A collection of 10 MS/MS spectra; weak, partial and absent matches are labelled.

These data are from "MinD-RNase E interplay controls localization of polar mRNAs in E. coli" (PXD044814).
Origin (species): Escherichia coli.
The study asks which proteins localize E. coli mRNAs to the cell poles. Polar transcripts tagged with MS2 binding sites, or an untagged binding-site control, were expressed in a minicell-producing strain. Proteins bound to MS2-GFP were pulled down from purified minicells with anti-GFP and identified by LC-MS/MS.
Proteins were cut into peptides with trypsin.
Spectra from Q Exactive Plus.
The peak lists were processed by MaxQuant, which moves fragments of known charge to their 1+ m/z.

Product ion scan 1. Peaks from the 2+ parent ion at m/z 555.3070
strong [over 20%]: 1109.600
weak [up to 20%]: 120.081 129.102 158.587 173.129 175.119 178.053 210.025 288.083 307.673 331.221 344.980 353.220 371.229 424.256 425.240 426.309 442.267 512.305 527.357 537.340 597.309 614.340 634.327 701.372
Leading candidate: [-17.0265]-QLSLAPGERR - very likely, 90%
Modifications: cyclisation to pyroglutamate on the N-terminus | Chemical formula: C47H80N16O15 | Share of listed intensity explained: 9% | Organism: Escherichia coli | Neutral mass: 1108.599 Da | Order not shown by the fragments: Q1-L4, P6-E8
Peak assignments:
y5-NH3: 597.31
y1: 175.12
y5++: 307.67
y5: 614.34
y2: 331.22
b4: 425.24

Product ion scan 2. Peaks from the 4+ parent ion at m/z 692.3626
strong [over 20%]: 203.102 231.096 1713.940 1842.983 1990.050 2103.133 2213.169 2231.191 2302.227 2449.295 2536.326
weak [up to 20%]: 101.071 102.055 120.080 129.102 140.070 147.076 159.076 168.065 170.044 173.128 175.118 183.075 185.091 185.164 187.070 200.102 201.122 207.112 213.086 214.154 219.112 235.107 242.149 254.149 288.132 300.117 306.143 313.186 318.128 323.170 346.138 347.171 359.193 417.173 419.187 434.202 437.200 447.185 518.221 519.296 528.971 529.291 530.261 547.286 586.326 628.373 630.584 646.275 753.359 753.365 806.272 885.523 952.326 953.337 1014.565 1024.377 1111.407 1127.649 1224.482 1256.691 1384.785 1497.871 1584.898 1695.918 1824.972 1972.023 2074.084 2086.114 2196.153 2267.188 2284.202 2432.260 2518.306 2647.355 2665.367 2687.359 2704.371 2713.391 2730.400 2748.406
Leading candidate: TESFAQLFEESLKEIETRPGSIVR - near certain, 99%
Modifications: none | Chemical formula: C122H196N32O41 | Share of listed intensity explained: 87% | Organism: Escherichia coli | Neutral mass: 2765.421 Da | Order not shown by the fragments: T17-R18, P19-V23
Peak assignments:
y22: 2536.33
y17: 1990.05
y20: 2302.23
y18: 2103.13
a2: 203.10
y16: 1842.98
y19-H2O: 2213.17
y19: 2231.19
b2: 231.10
y21: 2449.30
y15: 1713.94
y14: 1584.90
y8: 885.52
y22-H2O: 2518.31
internal SF-CO: 207.11
y12: 1384.79
internal SF: 235.11
b3: 318.13
imm(F): 120.08
internal AQ: 200.10
b3-H2O: 300.12
y10: 1127.65
y11: 1256.69
internal SFAQ: 434.20
y23: 2665.37
internal SFA: 306.14
y13: 1497.87
y1: 175.12
imm(Q): 101.07
y17-H2O: 1972.02
y16-H2O: 1824.97
y23-H2O: 2647.36
internal FAQ: 347.17
b4-H2O: 447.19
y21-NH3: 2432.26
internal AQL: 313.19
imm(E): 102.06
y18-NH3: 2086.11
y9: 1014.57
internal QL: 242.15
internal QL-CO: 214.15
y20-H2O: 2284.20
b2-H2O: 213.09
y15-H2O: 1695.92
y6: 628.37
b5-H2O: 518.22
internal SL: 201.12
internal SFA-H2O: 288.13
y14+++: 528.97
internal SL-CO: 173.13
internal FA: 219.11
b6-H2O: 646.28

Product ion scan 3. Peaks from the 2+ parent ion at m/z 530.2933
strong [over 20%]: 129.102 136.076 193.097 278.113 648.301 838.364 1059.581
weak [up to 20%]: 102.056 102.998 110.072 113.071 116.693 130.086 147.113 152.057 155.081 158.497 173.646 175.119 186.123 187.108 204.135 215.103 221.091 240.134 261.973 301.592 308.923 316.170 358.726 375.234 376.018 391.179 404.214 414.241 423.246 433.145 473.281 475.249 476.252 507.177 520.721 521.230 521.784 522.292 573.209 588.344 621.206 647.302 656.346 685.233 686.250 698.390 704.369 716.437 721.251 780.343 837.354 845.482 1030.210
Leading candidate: DVEKNVLSR - very likely, 90%
Modifications: none | Chemical formula: C44H78N14O16 | Share of listed intensity explained: 32% | Organism: Escherichia coli | Neutral mass: 1058.572 Da | Order not shown by the fragments: D1-V2, N5-V6, L7-S8
Peak assignments:
precursor: 1059.58
a2: 187.11
y5: 588.34
y7: 845.48
y6: 716.44
y7++: 423.25
b2: 215.10
y6++: 358.73
y7-H2O++: 414.24
y1: 175.12
y3: 375.23
imm(E): 102.06
precursor-NH3++: 521.78

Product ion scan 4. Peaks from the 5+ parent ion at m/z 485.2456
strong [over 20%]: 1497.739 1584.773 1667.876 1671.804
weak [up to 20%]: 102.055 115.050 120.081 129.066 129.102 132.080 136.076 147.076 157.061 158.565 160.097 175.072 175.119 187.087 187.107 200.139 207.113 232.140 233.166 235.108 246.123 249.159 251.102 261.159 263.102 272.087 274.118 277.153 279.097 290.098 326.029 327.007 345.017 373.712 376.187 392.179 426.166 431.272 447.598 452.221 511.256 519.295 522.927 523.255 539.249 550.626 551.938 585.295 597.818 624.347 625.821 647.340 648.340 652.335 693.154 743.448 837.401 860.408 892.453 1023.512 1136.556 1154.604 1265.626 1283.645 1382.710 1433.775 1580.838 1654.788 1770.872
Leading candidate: IFDYLVSSDVEHRDVTDKQR - near certain, 99%
Modifications: none | Chemical formula: C105H164N30O36 | Share of listed intensity explained: 67% | Organism: Escherichia coli | Neutral mass: 2421.192 Da | Order not shown by the fragments: I1-F2, H12-D14, V15-D17, K18-Q19
Peak assignments:
y14: 1671.80
y13: 1584.77
y12: 1497.74
y11: 1382.71
y10: 1283.65
b3: 376.19
y9: 1154.60
b4: 539.25
imm(F): 120.08
y15: 1770.87
a4: 511.26
y14-NH3: 1654.79
b5: 652.34
y3: 431.27
imm(Y): 136.08
internal FDY: 426.17
internal SSD: 290.10
internal SS-CO: 147.08
internal SS: 175.07
internal YL: 277.15
b2: 261.16
y1: 175.12
a2: 233.17
internal DY-CO: 251.10
internal DYL: 392.18
internal FD-CO: 235.11
y6++: 373.71
internal VS: 187.11
internal FD: 263.10
internal DY: 279.10
imm(E): 102.06
internal SSD-H2O: 272.09
y10-H2O: 1265.63
internal YL-CO: 249.16
internal SS-H2O: 157.06

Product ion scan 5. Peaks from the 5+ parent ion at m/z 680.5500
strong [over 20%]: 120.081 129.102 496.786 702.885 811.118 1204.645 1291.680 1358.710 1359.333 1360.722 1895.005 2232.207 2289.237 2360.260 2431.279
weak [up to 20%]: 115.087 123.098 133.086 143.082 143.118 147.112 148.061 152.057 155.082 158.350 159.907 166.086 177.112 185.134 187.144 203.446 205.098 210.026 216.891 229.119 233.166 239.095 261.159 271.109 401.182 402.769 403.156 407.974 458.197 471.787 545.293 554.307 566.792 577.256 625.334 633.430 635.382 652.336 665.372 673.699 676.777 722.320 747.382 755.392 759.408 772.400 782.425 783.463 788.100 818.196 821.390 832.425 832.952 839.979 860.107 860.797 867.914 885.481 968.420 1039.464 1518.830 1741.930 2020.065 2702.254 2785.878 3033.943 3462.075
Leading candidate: FGISEGMVM[+15.9949]AAGPGGKDIFLLSPDAGAKPGHQVK - very likely, 90%
Modifications: oxidation on M9 | Chemical formula: C151H240N40O45S2 | Share of listed intensity explained: 58% | Organism: Escherichia coli | Neutral mass: 3397.714 Da | Order not shown by the fragments: F1-G2, I3-M7, P13-I18, F19-L20, A25-K28, P29-V33
Peak assignments:
y12: 1204.65
y13: 1291.68
y23: 2289.24
y22: 2232.21
imm(F): 120.08
y25: 2431.28
y24: 2360.26
y14++: 702.89
y25+++: 811.12
y1-H2O: 129.10
y10++: 496.79
b9: 968.42
b8: 821.39
y26+++: 860.11
y6: 665.37
internal AA: 143.08
y16++: 832.95
internal AA-CO: 115.09
b18++: 867.91
internal DI: 229.12
b7: 722.32
b10: 1039.46
y11++: 554.31
b2: 205.10
y1: 147.11
y11-H2O++: 545.29
internal IF: 261.16
internal IF-CO: 233.17
internal GP: 155.08

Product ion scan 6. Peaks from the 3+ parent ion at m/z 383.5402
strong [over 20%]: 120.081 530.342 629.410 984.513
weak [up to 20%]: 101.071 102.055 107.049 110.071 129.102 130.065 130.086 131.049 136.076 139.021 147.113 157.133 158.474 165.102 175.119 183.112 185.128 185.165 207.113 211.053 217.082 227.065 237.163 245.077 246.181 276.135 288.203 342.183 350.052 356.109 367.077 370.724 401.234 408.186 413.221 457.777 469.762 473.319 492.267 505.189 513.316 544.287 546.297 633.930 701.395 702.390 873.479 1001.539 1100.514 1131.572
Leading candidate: FQDEVGGKLR - near certain, 99%
Modifications: none | Chemical formula: C50H81N15O16 | Share of listed intensity explained: 69% | Organism: Escherichia coli | Neutral mass: 1147.599 Da | Order not shown by the fragments: D3-E4, G7-K8
Peak assignments:
imm(F): 120.08
y9-NH3: 984.51
y5: 530.34
y6: 629.41
y8: 873.48
y9-H2O++: 492.27
internal DE: 245.08
y1: 175.12
y2: 288.20
y7-H2O++: 370.72
y4: 473.32
internal DE-CO: 217.08
y9: 1001.54
imm(E): 102.06
b2: 276.14
internal DE-H2O: 227.07
y4++: 237.16
imm(Q): 101.07
y5-NH3: 513.32

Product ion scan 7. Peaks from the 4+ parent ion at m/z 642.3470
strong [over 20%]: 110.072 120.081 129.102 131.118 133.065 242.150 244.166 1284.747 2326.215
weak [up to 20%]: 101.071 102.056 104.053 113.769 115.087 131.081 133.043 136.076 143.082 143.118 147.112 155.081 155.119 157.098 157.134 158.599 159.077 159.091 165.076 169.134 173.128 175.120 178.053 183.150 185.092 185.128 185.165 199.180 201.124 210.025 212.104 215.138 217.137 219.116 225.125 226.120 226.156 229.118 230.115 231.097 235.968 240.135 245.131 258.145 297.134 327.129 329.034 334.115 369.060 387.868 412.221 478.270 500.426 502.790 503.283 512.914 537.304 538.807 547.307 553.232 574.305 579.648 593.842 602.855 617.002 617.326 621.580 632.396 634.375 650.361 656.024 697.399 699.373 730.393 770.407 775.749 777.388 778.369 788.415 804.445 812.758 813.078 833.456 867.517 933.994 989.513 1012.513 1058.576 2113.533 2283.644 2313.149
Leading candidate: LQTETTNKADFLTVHGLWPGLPK - very likely, 90%
Modifications: none | Chemical formula: C118H184N30O34 | Share of listed intensity explained: 27% | Organism: Escherichia coli | Neutral mass: 2565.359 Da | Order not shown by the fragments: L1-Q2, T3-L12, T13-V14, G16-L17, W18-L21
Peak assignments:
y1-H2O: 129.10
imm(F): 120.08
y2: 244.17
imm(H): 110.07
b2: 242.15
y21+++: 775.75
y9++: 502.79
imm(E): 102.06
y1: 147.11
imm(W): 159.09
y8: 867.52
y11-H2O++: 593.84
imm(Q): 101.07
y6: 697.40
y11++: 602.86
y2-H2O: 226.16
b2-NH3: 225.13

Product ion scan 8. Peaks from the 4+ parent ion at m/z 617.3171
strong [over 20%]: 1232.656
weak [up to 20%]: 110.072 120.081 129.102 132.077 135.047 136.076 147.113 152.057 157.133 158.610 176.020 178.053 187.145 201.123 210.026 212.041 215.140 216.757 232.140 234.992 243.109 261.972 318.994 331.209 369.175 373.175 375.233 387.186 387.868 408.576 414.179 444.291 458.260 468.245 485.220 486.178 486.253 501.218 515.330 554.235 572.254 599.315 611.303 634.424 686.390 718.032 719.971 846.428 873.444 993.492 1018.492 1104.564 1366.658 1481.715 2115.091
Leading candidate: TDKTSLSYKDAGVDIDAGNALVGR - very likely, 90%
Modifications: none | Chemical formula: C104H172N30O39 | Share of listed intensity explained: 12% | Organism: Escherichia coli | Neutral mass: 2465.239 Da | Order not shown by the fragments: T1-D14, I15-A17, G18-N19, G23-R24
Peak assignments:
b14: 1481.72
y4: 444.29
y3: 331.21
y7: 686.39
y5: 515.33
y2: 232.14
imm(Y): 136.08

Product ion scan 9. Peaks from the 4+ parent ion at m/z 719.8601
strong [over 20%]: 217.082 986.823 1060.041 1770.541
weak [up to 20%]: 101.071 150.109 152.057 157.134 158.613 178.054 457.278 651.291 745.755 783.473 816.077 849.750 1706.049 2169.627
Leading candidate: TDLTAQEPAWQTRDHLDDPVIGELR - toss-up, 60%; alternatively another sequence or form - toss-up, 40%
Neutral mass: 2875.411 Da
Peak assignments:
b2: 217.08
y21+++: 816.08
y7: 783.47
y22+++: 849.75
imm(Q): 101.07

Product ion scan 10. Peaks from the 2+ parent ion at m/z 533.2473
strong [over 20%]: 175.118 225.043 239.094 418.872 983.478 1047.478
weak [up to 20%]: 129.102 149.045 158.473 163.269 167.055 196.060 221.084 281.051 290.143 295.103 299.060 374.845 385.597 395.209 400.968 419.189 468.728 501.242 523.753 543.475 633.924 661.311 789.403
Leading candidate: EM[+15.9949]KELEDR - very likely, 90%
Modifications: oxidation on M2 | Chemical formula: C42H72N12O18S | Share of listed intensity explained: 15% | Organism: Escherichia coli | Neutral mass: 1064.480 Da | Order not shown by the fragments: E4-L5
Peak assignments:
y1: 175.12
y5: 661.31
y6: 789.40
y2: 290.14
y3: 419.19
y6++: 395.21
y7++: 468.73